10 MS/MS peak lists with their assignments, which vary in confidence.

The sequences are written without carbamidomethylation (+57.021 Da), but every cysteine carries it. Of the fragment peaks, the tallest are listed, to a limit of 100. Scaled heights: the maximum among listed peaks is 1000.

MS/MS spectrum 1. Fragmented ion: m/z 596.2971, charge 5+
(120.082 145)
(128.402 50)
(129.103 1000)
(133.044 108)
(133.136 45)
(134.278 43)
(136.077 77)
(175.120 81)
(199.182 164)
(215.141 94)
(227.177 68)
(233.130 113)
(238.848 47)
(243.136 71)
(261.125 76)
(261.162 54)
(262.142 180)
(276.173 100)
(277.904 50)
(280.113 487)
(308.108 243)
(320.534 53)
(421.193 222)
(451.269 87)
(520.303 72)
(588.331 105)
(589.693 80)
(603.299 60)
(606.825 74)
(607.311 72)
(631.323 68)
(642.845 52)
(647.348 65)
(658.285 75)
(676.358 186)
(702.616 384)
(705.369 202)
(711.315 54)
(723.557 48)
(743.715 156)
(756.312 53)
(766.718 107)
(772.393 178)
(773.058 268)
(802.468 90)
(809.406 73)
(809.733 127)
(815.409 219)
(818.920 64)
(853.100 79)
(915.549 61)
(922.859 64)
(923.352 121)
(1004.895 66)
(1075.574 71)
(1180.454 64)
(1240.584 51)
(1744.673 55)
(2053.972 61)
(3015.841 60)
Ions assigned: 175.120 is y1 +R | 451.269 is y3 +IY | 588.331 is y4 +H | 802.468 is y6 +TL | 915.549 is y7 +L | 1075.574 is y8 +C | 606.825 is y9(2+) +H | 647.348 is y15(3+) | 676.358 is y16(3+) +S | 705.369 is y17(3+) +S | 772.393 is y19(3+) +SN | 815.409 is y20(3+) +E | 853.100 is y21(3+) +L | 308.108 is b2 +CF | 421.193 is b3 +L | 133.044 is a1 | 280.113 is a2 | 120.082 is imm F | 136.077 is imm Y
Top hit: CFLLESNSSSVRWQAHCLTLHIYR
Match probability: 0.99
Also possible: none found
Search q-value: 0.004 | Order not fixed by the main ion series: C1-F2, S6-N7, S10-A15, T19-L20, I22-Y23

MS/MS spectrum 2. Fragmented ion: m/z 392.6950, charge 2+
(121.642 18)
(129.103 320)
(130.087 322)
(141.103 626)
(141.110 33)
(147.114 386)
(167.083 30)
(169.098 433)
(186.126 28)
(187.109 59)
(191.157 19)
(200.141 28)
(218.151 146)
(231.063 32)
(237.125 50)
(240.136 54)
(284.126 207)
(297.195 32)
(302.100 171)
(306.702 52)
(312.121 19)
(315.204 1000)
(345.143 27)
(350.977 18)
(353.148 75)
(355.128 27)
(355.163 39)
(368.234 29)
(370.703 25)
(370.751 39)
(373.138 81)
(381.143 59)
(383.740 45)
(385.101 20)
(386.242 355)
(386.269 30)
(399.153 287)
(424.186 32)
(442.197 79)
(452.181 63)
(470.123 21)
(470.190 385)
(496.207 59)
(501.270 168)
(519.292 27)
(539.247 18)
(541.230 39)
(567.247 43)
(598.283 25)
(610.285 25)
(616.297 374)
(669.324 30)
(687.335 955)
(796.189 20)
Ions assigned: 147.114 is y1 +K | 218.151 is y2 +A | 315.204 is y3 +P | 501.270 is y5 +AD | 687.335 is y7 +EG | 284.126 is b3 +PEG | 355.163 is b4 +A | 470.190 is b5 +D | 567.247 is b6 +P | 129.103 is y1-18 | 130.087 is y1-17 | 200.141 is y2-18 | 297.195 is y3-18 | 669.324 is y7-18 | 452.181 is b5-18 | 442.197 is a5 | 539.247 is a6 | 141.103 is int(PA-28) | 169.098 is int(PA) | 373.138 is int(EGAD)
Top hit: PEGADPAK
Match probability: 0.35
Also possible: PEQDPAK, probability 0.25; EPGADPAK, probability 0.10; anything else, probability 0.30

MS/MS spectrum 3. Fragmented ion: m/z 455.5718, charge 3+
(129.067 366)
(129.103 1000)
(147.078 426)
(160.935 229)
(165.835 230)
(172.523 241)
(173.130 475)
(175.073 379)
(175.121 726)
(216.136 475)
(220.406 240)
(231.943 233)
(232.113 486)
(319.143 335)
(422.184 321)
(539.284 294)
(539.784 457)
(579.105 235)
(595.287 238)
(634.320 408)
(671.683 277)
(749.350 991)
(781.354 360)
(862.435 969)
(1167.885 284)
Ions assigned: 175.121 is y1 +R | 634.320 is y5 | 749.350 is y6 +D | 862.435 is y7 +I | 539.284 is y9(2+) +SK | 175.073 is b2 +SS | 147.078 is a2
Top hit: SSISKIDETTQR
Match probability: 0.98
Also possible: none found
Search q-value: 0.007 | Order not fixed by the main ion series: S4-K5, E8-Q11

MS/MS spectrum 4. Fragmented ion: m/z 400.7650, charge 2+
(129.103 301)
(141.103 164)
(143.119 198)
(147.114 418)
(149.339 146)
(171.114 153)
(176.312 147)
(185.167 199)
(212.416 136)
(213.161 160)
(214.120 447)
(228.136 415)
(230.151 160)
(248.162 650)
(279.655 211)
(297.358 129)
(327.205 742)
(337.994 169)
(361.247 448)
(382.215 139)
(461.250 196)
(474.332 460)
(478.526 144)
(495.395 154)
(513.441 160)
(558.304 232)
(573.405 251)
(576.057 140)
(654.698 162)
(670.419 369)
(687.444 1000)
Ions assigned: 147.114 is y1 +K | 248.162 is y2 +T | 361.247 is y3 +L | 474.332 is y4 +L | 573.405 is y5 +V | 687.444 is y6 +N | 228.136 is b2 +IN | 327.205 is b3 +V | 129.103 is y1-18 | 230.151 is y2-18 | 670.419 is y6-17 | 185.167 is int(VL-28) | 213.161 is int(VL) | 214.120 is int(NV)
Top hit: INVLLTK
Match probability: 0.95
Also possible: none found
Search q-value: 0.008 | Order not fixed by the main ion series: none

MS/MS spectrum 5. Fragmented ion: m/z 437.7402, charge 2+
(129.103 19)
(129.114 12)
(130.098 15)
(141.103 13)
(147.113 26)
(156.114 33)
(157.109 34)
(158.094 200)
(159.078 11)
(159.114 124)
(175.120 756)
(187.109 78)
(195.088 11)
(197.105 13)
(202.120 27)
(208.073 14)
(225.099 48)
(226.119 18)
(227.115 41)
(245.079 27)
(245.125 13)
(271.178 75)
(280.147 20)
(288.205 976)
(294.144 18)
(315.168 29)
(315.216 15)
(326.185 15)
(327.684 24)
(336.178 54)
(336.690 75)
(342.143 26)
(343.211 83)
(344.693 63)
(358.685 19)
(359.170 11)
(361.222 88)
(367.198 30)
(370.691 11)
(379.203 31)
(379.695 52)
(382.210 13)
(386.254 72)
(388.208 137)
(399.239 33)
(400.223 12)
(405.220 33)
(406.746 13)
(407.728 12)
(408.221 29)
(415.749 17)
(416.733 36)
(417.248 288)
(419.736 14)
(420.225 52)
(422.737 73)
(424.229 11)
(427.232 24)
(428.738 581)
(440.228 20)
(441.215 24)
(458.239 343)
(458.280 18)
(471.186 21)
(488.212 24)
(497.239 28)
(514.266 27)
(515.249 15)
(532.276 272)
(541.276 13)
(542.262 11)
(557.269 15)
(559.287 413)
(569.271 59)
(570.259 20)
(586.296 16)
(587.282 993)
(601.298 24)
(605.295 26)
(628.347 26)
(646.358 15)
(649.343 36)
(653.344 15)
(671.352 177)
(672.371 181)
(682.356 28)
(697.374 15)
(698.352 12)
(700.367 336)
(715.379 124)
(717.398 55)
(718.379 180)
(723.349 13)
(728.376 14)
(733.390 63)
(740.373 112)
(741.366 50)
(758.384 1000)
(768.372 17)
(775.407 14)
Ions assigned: 175.120 is y1 +R | 288.205 is y2 +L | 417.248 is y3 +E | 532.276 is y4 +D | 344.693 is y5(2+) +R | 775.407 is y6 +S | 388.208 is y6(2+) | 187.109 is b2 +VS | 343.211 is b3 +R | 458.239 is b4 +D | 587.282 is b5 +E | 294.144 is b5(2+) | 700.367 is b6 +L | 157.109 is y1-18 | 158.094 is y1-17 | 271.178 is y2-17 | 399.239 is y3-18 | 400.223 is y3-17 | 514.266 is y4-18 | 515.249 is y4-17 | 671.352 is y5-17 | 336.178 is y5-17(2+) | 758.384 is y6-17 | 379.203 is y6-18(2+) | 379.695 is y6-17(2+) | 326.185 is b3-17 | 440.228 is b4-18 | 441.215 is b4-17 | 569.271 is b5-18 | 570.259 is b5-17 | 682.356 is b6-18 | 159.114 is a2 | 315.216 is a3 | 559.287 is a5 | 672.371 is a6 | 428.738 is parent-18(2+) | 245.079 is int(DE) | 359.170 is int(SRD) | 488.212 is int(SRDE) | 129.114 is imm R
Top hit: VSRDELR
Match probability: 0.90
Also possible: none found
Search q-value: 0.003 | Order not fixed by the main ion series: none

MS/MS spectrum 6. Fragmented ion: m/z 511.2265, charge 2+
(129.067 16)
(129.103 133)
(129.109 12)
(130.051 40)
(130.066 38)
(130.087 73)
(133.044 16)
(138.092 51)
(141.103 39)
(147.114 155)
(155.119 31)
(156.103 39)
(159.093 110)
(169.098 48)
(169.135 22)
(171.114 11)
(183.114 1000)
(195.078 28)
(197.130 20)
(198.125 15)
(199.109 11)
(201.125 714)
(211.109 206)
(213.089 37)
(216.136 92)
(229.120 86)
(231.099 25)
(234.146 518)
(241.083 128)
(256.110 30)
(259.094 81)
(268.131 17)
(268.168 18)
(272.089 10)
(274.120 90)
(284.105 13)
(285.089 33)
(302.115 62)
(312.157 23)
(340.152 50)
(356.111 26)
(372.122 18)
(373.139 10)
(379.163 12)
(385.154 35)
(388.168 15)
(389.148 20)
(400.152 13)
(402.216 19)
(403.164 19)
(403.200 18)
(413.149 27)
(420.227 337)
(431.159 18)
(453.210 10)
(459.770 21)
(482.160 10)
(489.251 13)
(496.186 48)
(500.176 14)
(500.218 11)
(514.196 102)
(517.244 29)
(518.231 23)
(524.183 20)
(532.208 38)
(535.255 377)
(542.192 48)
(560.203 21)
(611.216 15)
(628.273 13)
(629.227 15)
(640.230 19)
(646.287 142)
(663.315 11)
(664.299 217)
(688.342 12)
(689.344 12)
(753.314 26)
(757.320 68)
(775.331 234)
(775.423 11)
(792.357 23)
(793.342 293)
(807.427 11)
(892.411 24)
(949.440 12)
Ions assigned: 147.114 is y1 +K | 535.255 is y4 +EMQ | 268.131 is y4(2+) | 664.299 is y5 +E | 793.342 is y6 +E | 892.411 is y7 +V | 229.120 is b2 +EV | 129.103 is y1-18 | 130.087 is y1-17 | 517.244 is y4-18 | 518.231 is y4-17 | 646.287 is y5-18 | 775.331 is y6-18 | 388.168 is y6-18(2+) | 211.109 is b2-18 | 340.152 is b3-18 | 201.125 is a2 | 389.148 is int(EMQ)
Top hit: EVEEEMQK
Match probability: 0.80
Also possible: anything else, probability 0.20

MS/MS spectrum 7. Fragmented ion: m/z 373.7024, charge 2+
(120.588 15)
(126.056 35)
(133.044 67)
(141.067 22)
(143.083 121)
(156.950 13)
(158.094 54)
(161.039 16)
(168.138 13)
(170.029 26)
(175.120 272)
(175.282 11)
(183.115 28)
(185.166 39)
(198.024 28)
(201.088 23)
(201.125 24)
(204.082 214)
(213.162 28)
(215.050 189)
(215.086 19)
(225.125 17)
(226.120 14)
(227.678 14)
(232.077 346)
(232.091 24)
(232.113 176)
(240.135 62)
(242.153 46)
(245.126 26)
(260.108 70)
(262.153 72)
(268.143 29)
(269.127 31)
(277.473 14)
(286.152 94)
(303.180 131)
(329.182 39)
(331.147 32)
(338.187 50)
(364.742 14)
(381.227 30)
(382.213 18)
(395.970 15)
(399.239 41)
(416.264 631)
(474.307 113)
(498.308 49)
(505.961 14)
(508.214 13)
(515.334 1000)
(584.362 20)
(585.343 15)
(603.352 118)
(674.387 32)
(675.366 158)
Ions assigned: 175.120 is y1 +R | 303.180 is y3 +GA | 416.264 is y4 +L | 675.366 is y7 +AMG | 338.187 is y7(2+) | 143.083 is b2 +AA | 331.147 is b4 +MG | 158.094 is y1-17 | 286.152 is y3-17 | 399.239 is y4-17 | 242.153 is int(LGA) | 260.108 is int(AMG)
Top hit: AAMGLGAR
Match probability: 0.55
Also possible: anything else, probability 0.45

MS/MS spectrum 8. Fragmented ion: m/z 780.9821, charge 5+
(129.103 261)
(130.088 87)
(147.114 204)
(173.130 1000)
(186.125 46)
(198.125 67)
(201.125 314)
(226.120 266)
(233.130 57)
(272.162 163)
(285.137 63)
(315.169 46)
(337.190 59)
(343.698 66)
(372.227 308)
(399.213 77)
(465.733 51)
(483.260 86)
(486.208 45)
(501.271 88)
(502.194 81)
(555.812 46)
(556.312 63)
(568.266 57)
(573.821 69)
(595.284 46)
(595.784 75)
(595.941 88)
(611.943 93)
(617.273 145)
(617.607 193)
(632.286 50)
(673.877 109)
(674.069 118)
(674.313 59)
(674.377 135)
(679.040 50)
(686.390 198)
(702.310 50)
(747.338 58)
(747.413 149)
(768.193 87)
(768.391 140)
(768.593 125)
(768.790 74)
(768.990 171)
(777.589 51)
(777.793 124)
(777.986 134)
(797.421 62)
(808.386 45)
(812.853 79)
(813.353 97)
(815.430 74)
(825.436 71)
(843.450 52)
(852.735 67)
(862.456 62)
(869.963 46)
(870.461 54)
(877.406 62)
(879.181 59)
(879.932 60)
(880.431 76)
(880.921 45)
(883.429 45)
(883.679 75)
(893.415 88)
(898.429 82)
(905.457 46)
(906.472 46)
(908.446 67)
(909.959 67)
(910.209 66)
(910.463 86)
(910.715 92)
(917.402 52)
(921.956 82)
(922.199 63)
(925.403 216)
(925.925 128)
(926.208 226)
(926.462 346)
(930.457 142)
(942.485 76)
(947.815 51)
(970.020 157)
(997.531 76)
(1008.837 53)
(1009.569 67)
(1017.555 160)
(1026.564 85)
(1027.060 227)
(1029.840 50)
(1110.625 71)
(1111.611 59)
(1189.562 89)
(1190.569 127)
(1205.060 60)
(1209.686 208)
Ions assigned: 147.114 is y1 +K | 372.227 is y3 +PQ | 501.271 is y4 +E | 686.390 is y6 +GK | 343.698 is y6(2+) | 815.430 is y7 +E | 930.457 is y8 +D | 465.733 is y8(2+) | 632.286 is y11(2+) +EGM(ox) | 747.338 is y13(2+) +ET | 812.853 is y14(2+) +M | 925.403 is y16(2+) +PQ | 617.273 is y16(3+) | 201.125 is b2 +SI | 272.162 is b3 +A | 997.531 is b9 | 1110.625 is b10 +L | 555.812 is b10(2+) | 1209.686 is b11 +V | 673.877 is b12(2+) +H | 747.413 is b13(2+) +F | 862.456 is b15(2+) +TE | 970.020 is b17(2+) +SK | 1026.564 is b18(2+) +L | 129.103 is y1-18 | 130.088 is y1-17 | 483.260 is y4-18 | 797.421 is y7-18 | 399.213 is y7-18(2+) | 1017.555 is b18-18(2+) | 173.130 is a2 | 768.193 is parent-64(5+) | 777.589 is parent-17(5+) | 186.125 is int(GK) | 198.125 is int(PQ-28) | 226.120 is int(PQ) | 285.137 is int(HF) | 315.169 is int(EGK) | 486.208 is int(PQME) | 556.312 is b10(2+)+i | 617.607 is y16(3+)+i | 674.377 is b12(2+)+i | 768.391 is parent-64(5+)+i | 768.593 is parent-64(5+)+2i | 768.790 is parent-64(5+)+3i | 777.793 is parent-17(5+)+i | 777.986 is parent-17(5+)+2i | 813.353 is y14(2+)+i
Top hit: SIAIMRPNNLVHFTESKLPQMETEGM(ox)DEGKEPQK
Match probability: 0.70
Also possible: SIAIMRPNNLVHFTESKLPQM(ox)ETEGMDEGKEPQK, probability 0.30
The doubt is over which residue is modified.

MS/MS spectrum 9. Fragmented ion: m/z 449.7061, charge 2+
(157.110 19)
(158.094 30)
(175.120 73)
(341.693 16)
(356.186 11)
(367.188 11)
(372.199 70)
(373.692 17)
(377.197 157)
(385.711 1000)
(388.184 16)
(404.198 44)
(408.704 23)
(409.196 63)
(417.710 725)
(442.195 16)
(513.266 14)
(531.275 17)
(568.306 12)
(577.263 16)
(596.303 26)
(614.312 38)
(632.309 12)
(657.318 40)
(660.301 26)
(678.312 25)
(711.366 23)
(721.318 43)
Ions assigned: 175.120 is y1 +R | 377.197 is y3 +AM | 157.110 is y1-18 | 158.094 is y1-17 | 531.275 is y5-64 | 417.710 is parent-64(2+)
Top hit: RM(ox)AM(ox)AMR
Match probability: 0.70
Also possible: RMAM(ox)AM(ox)R, probability 0.10; RM(ox)AMAM(ox)R, probability 0.10
The doubt is over which residue is modified.

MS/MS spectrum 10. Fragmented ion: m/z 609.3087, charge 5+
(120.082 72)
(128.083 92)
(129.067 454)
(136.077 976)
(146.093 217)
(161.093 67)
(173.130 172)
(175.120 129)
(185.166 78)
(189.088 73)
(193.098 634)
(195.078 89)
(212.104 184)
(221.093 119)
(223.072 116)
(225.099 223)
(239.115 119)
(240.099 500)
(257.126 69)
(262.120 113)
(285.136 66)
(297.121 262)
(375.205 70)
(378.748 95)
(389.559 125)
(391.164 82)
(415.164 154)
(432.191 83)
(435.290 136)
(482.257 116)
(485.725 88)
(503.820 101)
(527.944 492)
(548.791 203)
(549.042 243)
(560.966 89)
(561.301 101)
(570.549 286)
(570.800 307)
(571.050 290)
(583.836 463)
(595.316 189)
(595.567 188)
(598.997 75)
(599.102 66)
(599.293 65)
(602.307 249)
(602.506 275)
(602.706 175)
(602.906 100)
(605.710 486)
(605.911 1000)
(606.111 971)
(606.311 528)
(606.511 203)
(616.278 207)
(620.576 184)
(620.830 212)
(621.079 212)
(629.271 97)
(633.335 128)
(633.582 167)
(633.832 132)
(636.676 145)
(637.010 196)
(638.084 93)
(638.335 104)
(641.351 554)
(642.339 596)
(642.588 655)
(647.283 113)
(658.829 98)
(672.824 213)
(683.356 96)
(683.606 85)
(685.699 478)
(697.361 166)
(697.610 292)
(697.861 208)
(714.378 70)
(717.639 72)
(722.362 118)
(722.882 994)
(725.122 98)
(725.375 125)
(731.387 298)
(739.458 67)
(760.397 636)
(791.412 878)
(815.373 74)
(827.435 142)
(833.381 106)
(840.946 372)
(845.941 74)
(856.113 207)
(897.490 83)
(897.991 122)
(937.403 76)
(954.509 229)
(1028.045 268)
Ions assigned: 175.120 is y1 +R | 378.748 is y7(2+) | 435.290 is y8(2+) +L | 503.820 is y9(2+) +H | 583.836 is y10(2+) +C | 389.559 is y10(3+) | 641.351 is y11(2+) +D | 722.882 is y12(2+) +Y | 482.257 is y12(3+) | 791.412 is y13(2+) +H | 527.944 is y13(3+) | 840.946 is y14(2+) +V | 560.966 is y14(3+) | 897.490 is y15(2+) +I | 954.509 is y16(2+) +N | 636.676 is y16(3+) | 1028.045 is y17(2+) +F | 685.699 is y17(3+) | 731.387 is y18(3+) +H | 760.397 is y19(3+) +S | 856.113 is y22(3+) +STV | 257.126 is b2 +QQ | 739.458 is y7-17 | 239.115 is b2-18 | 240.099 is b2-17 | 297.121 is b3-17 | 647.283 is b6-18 | 833.381 is b8-18 | 485.725 is b9-18(2+) | 616.278 is b11-18(2+) | 672.824 is b12-18(2+) | 722.362 is b13-18(2+) | 605.710 is parent-18(5+) | 605.911 is parent-17(5+) | 161.093 is int(ST-28) | 189.088 is int(ST) | 193.098 is int(GY-28) | 221.093 is int(GY) | 225.099 is int(SH) | 262.120 is int(FN) | 285.136 is int(HF) | 375.205 is int(FNI) | 120.082 is imm F | 136.077 is imm Y | 561.301 is y14(3+)+i | 606.111 is parent-17(5+)+i | 606.311 is parent-17(5+)+2i | 606.511 is parent-17(5+)+3i | 637.010 is y16(3+)+i | 897.991 is y15(2+)+i
Top hit: QQGYSTVSHFNIVHYDCHLAAVRLAR
Match probability: 0.99
Also possible: none found
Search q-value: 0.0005 | Order not fixed by the main ion series: G3-Y4, S5-V7, A20-A25

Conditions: Protein digestion was performed with trypsin. Instrument: Orbitrap Exploris 480 (fragmentation by HCD).